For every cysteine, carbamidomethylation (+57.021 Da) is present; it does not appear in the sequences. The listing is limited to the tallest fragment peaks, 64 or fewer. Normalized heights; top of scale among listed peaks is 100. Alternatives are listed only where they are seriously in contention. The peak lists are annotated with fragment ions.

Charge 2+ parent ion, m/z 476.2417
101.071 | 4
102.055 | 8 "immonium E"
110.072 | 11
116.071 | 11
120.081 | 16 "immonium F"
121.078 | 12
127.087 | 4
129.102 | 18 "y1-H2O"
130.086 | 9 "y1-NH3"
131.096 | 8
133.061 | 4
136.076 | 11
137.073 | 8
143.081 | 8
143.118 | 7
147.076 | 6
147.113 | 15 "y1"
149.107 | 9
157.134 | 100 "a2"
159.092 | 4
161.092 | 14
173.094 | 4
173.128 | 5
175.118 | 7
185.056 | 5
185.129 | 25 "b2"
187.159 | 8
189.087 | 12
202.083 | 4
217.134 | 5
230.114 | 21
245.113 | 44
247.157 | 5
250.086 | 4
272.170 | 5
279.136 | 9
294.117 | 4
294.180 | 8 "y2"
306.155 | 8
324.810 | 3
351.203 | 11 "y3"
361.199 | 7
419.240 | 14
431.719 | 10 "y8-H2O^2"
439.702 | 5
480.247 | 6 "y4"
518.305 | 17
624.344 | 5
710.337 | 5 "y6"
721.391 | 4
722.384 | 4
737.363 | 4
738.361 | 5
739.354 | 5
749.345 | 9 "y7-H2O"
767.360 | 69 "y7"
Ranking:
1. ALGTEEGFK - confident
Formula: C42H66N10O15
Theoretical neutral mass: 950.4709 Da
Precursor error: -2.2 ppm
Matched intensity: 47%
Bonds covered: 6 of 8
Protein match: Dihydrolipoyl dehydrogenase (LOC112285656, A0A2K1K5T3)
Protein positions: 467-475
Measured neutral mass: 950.469 Da

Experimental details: The sample derives from Physcomitrium patens. The study asks how loss of the plastid/mitochondrial glutathione reductase GR1 affects the moss proteome and redox balance. Wild-type background (redox sensor line) and gr1 knockout protonema were metabolically labelled with 15N and mixed, under low light or after 1 h of high light, with one label swap per light condition. Experimental condition: material: protonema; treatment: high light; time: 1 h; mixed genotypes: wild type background (plastid roGFP2 sensor line) and gr1 knockout. The digestion used trypsin. How were the spectra acquired? On Q Exactive, using HCD.